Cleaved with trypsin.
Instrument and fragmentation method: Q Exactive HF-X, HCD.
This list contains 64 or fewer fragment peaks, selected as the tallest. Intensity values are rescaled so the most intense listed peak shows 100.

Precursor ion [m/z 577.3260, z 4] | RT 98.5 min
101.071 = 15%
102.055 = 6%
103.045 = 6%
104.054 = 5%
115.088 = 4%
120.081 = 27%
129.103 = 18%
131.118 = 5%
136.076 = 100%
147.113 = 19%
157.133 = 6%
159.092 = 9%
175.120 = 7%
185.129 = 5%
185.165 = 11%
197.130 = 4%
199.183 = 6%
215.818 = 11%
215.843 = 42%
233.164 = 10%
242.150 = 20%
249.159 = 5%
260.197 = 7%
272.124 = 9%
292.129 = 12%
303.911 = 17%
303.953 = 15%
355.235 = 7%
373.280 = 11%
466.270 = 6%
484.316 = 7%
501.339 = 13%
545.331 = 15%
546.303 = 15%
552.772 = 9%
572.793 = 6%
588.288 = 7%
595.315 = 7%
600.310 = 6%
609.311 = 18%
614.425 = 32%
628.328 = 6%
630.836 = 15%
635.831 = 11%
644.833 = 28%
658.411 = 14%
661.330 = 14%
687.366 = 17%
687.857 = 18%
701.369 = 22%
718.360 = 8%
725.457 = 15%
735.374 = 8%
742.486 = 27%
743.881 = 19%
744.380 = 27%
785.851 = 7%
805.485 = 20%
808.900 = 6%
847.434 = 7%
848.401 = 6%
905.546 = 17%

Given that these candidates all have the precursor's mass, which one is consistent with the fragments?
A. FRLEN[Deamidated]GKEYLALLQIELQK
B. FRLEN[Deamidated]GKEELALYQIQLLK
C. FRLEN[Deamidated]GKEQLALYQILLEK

FRLEN[Deamidated]GKEELALYQIQLLK, listed as B.

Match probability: 0.98
Fragment annotation:
147.113	y1
260.197	y2
373.280	y3
501.339	y4
614.425	y5
742.486	y6
905.546	y7
545.331	y9²⁺
546.303	b4
661.330	b5
718.360	b6
552.772	b9²⁺
609.311	b10²⁺
644.833	b11²⁺
701.369	b12²⁺
129.103	y1-H2O
484.316	y4-NH3
725.457	y6-NH3
600.310	b10-H2O²⁺
635.831	b11-H2O²⁺
157.133	LA-CO internal
185.129	LA internal
242.150	QI internal
292.129	YQ internal
355.235	IQL internal
101.071	imm(Q)
102.055	imm(E)
120.081	imm(F)
136.076	imm(Y)